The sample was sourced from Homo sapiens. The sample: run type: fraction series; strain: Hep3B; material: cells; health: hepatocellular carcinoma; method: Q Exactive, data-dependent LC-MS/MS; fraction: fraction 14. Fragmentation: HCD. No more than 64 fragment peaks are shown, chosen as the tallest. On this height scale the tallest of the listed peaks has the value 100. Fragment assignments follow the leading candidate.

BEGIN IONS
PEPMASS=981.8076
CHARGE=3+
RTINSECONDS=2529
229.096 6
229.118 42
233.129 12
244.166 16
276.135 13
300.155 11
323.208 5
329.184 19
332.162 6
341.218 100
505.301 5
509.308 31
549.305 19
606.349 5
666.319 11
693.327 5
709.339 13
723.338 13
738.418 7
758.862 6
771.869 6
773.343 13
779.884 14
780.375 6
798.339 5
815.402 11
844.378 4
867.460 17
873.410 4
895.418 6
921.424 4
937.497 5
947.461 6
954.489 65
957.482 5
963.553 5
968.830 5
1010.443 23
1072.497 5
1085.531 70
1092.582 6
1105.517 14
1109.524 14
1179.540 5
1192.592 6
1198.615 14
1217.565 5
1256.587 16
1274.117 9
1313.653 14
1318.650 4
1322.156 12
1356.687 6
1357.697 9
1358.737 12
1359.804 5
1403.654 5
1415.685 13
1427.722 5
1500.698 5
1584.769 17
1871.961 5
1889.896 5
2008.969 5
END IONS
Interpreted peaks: 244.166 y2 +PK, 341.218 y3 +P, 509.308 y5 +PA, 738.418 y7 +QT, 867.460 y8 +E, 954.489 y9 +S, 1085.531 y10 +M, 1198.615 y11 +L, 1313.653 y12 +N(deam), 2008.969 y18, 1192.592 y21++ +NFN, 1274.117 y22++ +Y, 1415.685 y25++ +DAP, 229.118 b2 +LD, 300.155 b3 +A, 1072.497 b9, 1403.654 b12 +PFS, 758.862 b13++ +I, 873.410 b15++ +NN(deam), 323.208 y3-H2O, 693.327 b12-H2O++, 921.424 b16-NH3++, 332.162 int(APY), 773.343 int(PYNFNH)
Peptide: LDAPYNFNHPFSINN(deam)LMSEQTPAPPK (good); or LDAPYNFNHPFSIN(deam)NLMSEQTPAPPK (speculative)
Modified residues: deamidation on N15; Formula: C133H195N33O41S; Error: +3.4 ppm; Explained intensity: 57%; Protein's organism: Homo sapiens; Measured neutral mass: 2942.401 Da; Residues whose order the peaks leave open: N6-N8, P10-S12, Q20-T21, P22-A23, P25-K26